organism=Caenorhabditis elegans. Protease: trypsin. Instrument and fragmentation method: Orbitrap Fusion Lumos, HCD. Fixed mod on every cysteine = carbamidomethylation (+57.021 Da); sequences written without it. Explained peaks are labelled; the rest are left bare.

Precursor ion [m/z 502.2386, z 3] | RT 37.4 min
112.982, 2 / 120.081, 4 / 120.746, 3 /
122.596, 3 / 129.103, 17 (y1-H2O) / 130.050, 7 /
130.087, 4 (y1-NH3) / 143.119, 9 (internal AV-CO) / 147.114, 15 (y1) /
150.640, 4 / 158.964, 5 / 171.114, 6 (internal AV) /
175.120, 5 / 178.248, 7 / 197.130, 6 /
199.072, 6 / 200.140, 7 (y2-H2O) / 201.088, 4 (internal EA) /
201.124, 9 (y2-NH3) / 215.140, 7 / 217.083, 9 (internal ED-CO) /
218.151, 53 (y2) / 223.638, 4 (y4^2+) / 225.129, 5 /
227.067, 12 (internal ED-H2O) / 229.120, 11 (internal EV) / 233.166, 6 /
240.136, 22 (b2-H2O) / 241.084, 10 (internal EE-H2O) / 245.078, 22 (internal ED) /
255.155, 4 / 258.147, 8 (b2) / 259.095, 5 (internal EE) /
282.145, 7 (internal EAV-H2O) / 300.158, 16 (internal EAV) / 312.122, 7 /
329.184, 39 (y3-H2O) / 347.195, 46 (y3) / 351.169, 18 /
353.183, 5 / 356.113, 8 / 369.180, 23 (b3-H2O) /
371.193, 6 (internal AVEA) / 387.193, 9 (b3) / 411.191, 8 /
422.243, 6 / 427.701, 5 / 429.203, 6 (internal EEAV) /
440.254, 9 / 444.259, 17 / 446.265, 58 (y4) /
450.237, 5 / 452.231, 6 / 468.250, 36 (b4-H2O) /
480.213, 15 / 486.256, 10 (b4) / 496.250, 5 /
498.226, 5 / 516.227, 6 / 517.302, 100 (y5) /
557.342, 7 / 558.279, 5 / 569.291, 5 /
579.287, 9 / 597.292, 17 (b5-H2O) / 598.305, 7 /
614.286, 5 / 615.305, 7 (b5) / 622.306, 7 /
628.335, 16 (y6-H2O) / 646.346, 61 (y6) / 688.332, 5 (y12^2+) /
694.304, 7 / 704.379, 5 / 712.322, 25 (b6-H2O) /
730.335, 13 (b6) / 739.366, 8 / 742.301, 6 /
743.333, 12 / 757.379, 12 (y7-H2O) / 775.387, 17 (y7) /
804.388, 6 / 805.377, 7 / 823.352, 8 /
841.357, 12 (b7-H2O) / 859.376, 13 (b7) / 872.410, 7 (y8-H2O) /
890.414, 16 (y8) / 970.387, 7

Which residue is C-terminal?
K, lysine.

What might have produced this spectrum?
EKEVEDEEAVEAK
Match probability: 0.99

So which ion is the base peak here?
The ion y5 gives the peak at m/z 517.302; it corresponds to the last 5 residues (AVEAK), charge 1+.

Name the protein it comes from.
Heat shock protein 90 (hsp-90, Q18688), residues 215 to 227.